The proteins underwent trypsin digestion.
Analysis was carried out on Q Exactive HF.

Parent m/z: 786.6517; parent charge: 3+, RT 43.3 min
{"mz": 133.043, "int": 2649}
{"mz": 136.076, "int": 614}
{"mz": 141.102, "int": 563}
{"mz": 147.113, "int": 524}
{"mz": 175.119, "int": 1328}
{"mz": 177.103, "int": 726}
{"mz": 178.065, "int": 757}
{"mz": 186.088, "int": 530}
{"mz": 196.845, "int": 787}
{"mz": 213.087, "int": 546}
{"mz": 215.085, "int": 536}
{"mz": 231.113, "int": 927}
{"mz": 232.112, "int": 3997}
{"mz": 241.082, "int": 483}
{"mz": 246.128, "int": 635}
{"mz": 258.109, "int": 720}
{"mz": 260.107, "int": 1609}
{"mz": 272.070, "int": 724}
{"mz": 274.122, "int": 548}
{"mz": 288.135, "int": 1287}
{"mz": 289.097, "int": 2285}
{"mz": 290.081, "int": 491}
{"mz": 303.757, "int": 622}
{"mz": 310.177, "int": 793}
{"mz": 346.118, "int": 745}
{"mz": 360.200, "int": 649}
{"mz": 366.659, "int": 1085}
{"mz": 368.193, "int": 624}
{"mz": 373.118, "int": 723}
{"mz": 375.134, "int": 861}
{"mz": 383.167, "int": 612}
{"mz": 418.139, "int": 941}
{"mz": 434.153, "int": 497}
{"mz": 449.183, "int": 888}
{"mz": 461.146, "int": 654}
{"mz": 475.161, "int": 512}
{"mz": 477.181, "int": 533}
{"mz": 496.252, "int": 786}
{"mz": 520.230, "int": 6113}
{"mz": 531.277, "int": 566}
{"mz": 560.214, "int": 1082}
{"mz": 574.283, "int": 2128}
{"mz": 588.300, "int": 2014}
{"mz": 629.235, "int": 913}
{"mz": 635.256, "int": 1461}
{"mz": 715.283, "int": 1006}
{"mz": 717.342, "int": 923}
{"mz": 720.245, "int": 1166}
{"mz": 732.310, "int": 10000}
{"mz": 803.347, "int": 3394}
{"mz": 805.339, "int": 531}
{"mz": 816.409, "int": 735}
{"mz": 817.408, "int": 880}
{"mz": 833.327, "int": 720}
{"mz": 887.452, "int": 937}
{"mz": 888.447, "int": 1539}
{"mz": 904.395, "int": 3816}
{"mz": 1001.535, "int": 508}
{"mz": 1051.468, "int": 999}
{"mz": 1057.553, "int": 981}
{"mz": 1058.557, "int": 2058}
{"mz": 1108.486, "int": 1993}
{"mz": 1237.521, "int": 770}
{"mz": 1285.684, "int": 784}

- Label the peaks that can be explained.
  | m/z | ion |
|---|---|
| 133.043 | a_1 |
| 175.119 | y_1 |
| 213.087 | int PD |
| 232.112 | a_2 |
| 246.128 | int C[Carbamidomethyl]I-28 |
| 258.109 | int QE |
| 260.107 | b_2 |
| 274.122 | int C[Carbamidomethyl]I |
| 289.097 | int QC[Carbamidomethyl] |
| 346.118 | int GQC[Carbamidomethyl] |
| 360.200 | y_3 |
| 366.659 | y_6(2+) |
| 373.118 | int PDC[Carbamidomethyl] |
| 375.134 | b_3 |
| 418.139 | int C[Carbamidomethyl]QE |
| 434.153 | int C[Carbamidomethyl]IC[Carbamidomethyl] |
| 461.146 | int DGQC[Carbamidomethyl] |
| 475.161 | int C[Carbamidomethyl]QEG |
| 520.230 | y_4 |
| 560.214 | b_5 |
| 635.256 | y_5 |
| 715.283 | y_6-17 |
| 720.245 | b_6 |
| 732.310 | y_6 |
| 803.347 | y_7 |
| 805.339 | a_7 |
| 833.327 | b_7 |
| 904.395 | y_8 |
| 1051.468 | y_9 |
| 1108.486 | y_10 |
| 1237.521 | y_11 |

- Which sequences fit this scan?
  {"C[Carbamidomethyl]VDGQC[Carbamidomethyl]IC[Carbamidomethyl]QEGFTAPDC[Carbamidomethyl]GQR": 0.99}
Another precursor seems to contribute: GAGTGGLGLAVEGPSEAK/2 at m/z 785.91, with y_1 147.113, b_3 186.088, y_5 531.277, y_6 588.300, y_7 717.342, y_8 816.409, y_9 887.452, y_11 1057.553